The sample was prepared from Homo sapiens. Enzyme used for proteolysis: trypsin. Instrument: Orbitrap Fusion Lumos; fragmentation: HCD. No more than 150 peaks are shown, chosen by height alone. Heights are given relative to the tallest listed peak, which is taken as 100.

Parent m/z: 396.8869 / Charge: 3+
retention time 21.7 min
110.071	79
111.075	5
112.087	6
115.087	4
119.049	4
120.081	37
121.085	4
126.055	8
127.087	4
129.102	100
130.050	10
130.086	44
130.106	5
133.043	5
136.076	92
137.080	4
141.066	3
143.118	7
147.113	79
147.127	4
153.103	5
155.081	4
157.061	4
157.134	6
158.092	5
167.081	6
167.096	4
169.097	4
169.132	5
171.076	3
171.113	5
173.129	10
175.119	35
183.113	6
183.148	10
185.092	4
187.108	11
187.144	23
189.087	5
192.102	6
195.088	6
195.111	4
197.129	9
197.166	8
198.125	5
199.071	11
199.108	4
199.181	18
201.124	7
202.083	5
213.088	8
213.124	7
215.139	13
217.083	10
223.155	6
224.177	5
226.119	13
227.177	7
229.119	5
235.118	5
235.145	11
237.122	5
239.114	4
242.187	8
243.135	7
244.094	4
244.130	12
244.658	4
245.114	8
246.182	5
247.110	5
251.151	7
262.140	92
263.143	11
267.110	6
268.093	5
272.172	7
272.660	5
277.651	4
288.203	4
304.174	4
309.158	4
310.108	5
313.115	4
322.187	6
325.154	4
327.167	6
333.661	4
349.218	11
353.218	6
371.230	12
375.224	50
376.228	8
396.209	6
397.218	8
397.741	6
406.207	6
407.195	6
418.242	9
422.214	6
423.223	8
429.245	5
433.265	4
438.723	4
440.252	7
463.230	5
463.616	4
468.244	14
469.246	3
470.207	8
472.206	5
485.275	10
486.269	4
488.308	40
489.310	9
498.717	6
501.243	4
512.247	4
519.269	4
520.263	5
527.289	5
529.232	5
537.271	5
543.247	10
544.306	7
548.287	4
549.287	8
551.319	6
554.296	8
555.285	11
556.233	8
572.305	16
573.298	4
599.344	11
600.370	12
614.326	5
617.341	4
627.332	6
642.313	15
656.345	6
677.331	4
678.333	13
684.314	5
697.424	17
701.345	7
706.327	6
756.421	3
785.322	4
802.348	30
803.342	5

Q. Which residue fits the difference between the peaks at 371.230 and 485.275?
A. The residue matching the gap of 114.045 is asparagine (N), residue mass 114.043.

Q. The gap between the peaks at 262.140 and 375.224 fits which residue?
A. The spacing of 113.084 matches leucine or isoleucine (L/I), whose residue mass is 113.084.

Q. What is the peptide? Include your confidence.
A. KIENSELLDK (confidence 0.99)

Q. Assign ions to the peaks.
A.
ion	m/z
y1-H2O	129.102
y1-NH3	130.086
y1-H2O isotope	130.106
y1	147.113
b2-H2O	224.177
b2	242.187
y2-H2O	244.130
y4++	244.658
y2-NH3	245.114
y2	262.140
y2 isotope	263.143
b5-H2O++	277.651
b3-H2O	353.218
b3	371.230
y3	375.224
y3 isotope	376.228
b4-NH3	468.244
b4-NH3 isotope	469.246
b4	485.275
y4	488.308
y4 isotope	489.310
a5	544.306
b5-H2O	554.296
b5	572.305
y5-H2O	599.344
b6-NH3	684.314
b6	701.345

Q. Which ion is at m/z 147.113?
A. m/z 147.113 is due to y1, that is, the last residue (K), charge 1+.

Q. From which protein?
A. Zinc finger CCCH-type antiviral protein 1 (ZC3HAV1, Q7Z2W4), residues 761 to 770.

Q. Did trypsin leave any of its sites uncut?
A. Cleavage did not occur after K1; the total is 1.

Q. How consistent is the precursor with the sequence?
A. Using the theoretical m/z of 396.8872, one obtains an error of -0.8 ppm.